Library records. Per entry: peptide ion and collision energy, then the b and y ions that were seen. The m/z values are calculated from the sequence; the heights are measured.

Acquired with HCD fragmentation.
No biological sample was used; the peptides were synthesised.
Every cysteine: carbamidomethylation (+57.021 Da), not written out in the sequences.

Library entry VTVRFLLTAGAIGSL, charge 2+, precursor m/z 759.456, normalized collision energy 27
1299.778	9 [b13]
1242.757	11 [b12]
1129.673	46 [b11]
1058.636	15 [b10]
1001.614	8 [b9]
930.577	10 [b8]
829.529	15 [b7]
716.445	8 [b6]
621.882	7 [b12++]
565.340	17 [b11++]
529.821	25 [b10++]
465.792	6 [b8++]
456.293	100 [b4]
389.239	9 [y4]
300.192	5 [b3]
276.155	14 [y3]
219.134	13 [y2]
201.123	13 [b2]
132.102	23 [y1]

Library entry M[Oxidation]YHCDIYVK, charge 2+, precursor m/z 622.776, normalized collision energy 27
1098.438	45 [b8]
1097.508	8 [y8]
999.370	73 [b7]
934.445	53 [y7]
836.307	49 [b6]
797.386	39 [y6]
723.223	29 [b5]
637.356	6 [y5]
608.196	5 [b4]
549.723	2 [b8++]
549.258	15 [y8++]
522.329	28 [y4]
500.189	8 [b7++]
467.726	100 [y7++]
448.165	18 [b3]
418.657	7 [b6++]
409.245	19 [y3]
311.106	11 [b2]
246.181	34 [y2]
147.113	58 [y1]

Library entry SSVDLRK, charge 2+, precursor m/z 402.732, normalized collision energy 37
717.425	9 [y6]
630.393	25 [y5]
531.325	72 [y4]
416.298	100 [y3]
359.216	4 [y6++]
315.700	5 [y5++]
303.214	6 [y2]
266.166	3 [y4++]
175.071	23 [b2]
147.113	12 [y1]

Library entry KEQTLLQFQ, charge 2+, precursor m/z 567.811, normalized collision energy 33
988.546	5 [b8]
841.478	16 [b7]
749.419	1 [y6]
713.419	14 [b6]
648.372	1 [y5]
600.335	17 [b5]
535.287	2 [y4]
494.777	1 [b8++]
487.251	4 [b4]
422.203	4 [y3]
421.243	1 [b7++]
386.203	6 [b3]
357.213	5 [b6++]
300.671	2 [b5++]
294.145	79 [y2]
258.145	3 [b2]
244.129	1 [b4++]
147.076	100 [y1]

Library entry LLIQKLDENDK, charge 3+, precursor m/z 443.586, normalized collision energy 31
989.490	14 [y8]
861.431	68 [y7]
733.336	50 [y6]
620.252	33 [y5]
608.333	62 [y10++]
551.791	100 [y9++]
505.225	19 [y4]
495.249	30 [y8++]
431.219	21 [y7++]
376.183	12 [y3]
262.140	10 [y2]
227.175	43 [b2]
147.113	23 [y1]

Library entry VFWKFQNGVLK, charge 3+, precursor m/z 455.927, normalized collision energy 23
1007.510	1 [b8]
933.552	3 [y8]
805.457	13 [y7]
658.388	2 [y6]
633.853	55 [y10++]
561.318	11 [b4]
560.319	100 [y9++]
553.793	1 [b9++]
530.330	2 [y5]
504.259	1 [b8++]
467.279	9 [y8++]
433.223	1 [b3]
418.726	1 [b6++]
416.287	1 [y4]
403.232	1 [y7++]
359.265	1 [y3]
260.197	1 [y2]
247.144	11 [b2]
147.113	2 [y1]

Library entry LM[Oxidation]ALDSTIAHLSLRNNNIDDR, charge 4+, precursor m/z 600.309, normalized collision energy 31
1034.032	12 [y18++]
977.490	86 [y17++]
919.977	41 [y16++]
876.461	26 [y15++]
860.386	3 [y7]
826.943	16 [b15++]
825.937	49 [y14++]
769.395	100 [y13++]
762.382	17 [y20+++]
748.355	2 [b7]
733.877	68 [y12++]
713.370	94 [y19+++]
689.691	47 [y18+++]
665.354	54 [b18+++]
665.347	54 [y11++]
651.996	62 [y17+++]
613.654	37 [y16+++]
608.805	43 [y10++]
591.813	2 [b11++]
584.643	6 [y15+++]
565.289	9 [y9++]
560.275	2 [b5]
551.631	2 [b15+++]
550.961	9 [y14+++]
518.257	2 [y4]
513.266	18 [y13+++]
508.747	2 [y8++]
489.587	29 [y12+++]
405.173	5 [y3]
332.164	35 [b3]
290.146	88 [y2]
261.127	51 [b2]
175.119	41 [y1]

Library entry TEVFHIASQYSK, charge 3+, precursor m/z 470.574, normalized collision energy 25
933.479	5 [y8]
796.420	15 [y7]
683.336	26 [y6]
654.833	42 [y11++]
614.293	6 [b5]
612.299	11 [y5]
590.311	100 [y10++]
540.777	26 [y9++]
525.267	2 [y4]
507.256	2 [b9++]
467.243	38 [y8++]
399.711	1 [b7++]
397.208	4 [y3]
364.192	2 [b6++]
330.166	2 [b3]
307.650	4 [b5++]
234.145	4 [y2]
231.098	41 [b2]
147.113	7 [y1]

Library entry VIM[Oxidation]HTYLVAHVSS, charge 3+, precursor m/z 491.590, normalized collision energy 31
976.510	26 [y9]
875.462	45 [y8]
874.449	43 [b7]
761.365	72 [b6]
712.399	48 [y7]
687.348	45 [y12++]
630.806	84 [y11++]
599.315	97 [y6]
598.302	53 [b5]
591.310	41 [b10++]
557.288	51 [y10++]
500.246	86 [y5]
360.195	19 [b3]
300.161	42 [y6++]
213.160	75 [b2]
193.082	61 [y2]
106.050	100 [y1]

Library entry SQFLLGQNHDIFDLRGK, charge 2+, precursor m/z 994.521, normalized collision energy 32
1772.944	5 [y15]
1625.876	7 [y14]
1515.723	18 [b13]
1512.792	32 [y13]
1400.696	20 [b12]
1399.708	71 [y12]
1342.686	9 [y11]
1253.627	10 [b11]
1214.628	31 [y10]
1140.543	13 [b10]
1100.585	20 [y9]
1025.516	8 [b9]
963.526	26 [y8]
921.468	5 [b16++]
886.976	21 [y15++]
848.499	34 [y7]
813.442	14 [y14++]
756.900	22 [y13++]
735.415	17 [y6]
700.852	4 [b12++]
700.357	23 [y12++]
607.817	5 [y10++]
589.334	7 [b5]
588.346	16 [y5]
476.250	31 [b4]
473.319	100 [y4]
363.166	85 [b3]
360.235	6 [y3]
216.098	83 [b2]
204.134	4 [y2]
147.113	19 [y1]